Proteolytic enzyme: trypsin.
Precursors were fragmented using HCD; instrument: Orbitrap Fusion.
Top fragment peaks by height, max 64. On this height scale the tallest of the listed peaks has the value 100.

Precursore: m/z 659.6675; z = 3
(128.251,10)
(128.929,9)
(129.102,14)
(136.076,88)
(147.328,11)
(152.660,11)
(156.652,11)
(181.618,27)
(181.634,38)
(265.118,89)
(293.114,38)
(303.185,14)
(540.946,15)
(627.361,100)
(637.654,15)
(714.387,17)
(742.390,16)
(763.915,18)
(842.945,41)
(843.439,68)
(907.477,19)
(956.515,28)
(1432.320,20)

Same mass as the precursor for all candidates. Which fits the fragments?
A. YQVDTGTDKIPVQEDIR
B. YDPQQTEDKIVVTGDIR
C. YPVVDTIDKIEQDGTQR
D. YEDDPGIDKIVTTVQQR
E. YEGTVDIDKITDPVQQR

It's E: YEGTVDIDKITDPVQQR.

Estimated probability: 0.99
What each peak is:
136.08 → immonium Y
265.12 → a(2)
293.11 → b(2)
303.19 → y(2)
627.36 → y(5)
714.39 → y(12)²⁺
742.39 → y(6)
763.92 → y(13)²⁺
842.95 → y(15)²⁺
843.44 → y(7)
907.48 → y(16)²⁺
956.52 → y(8)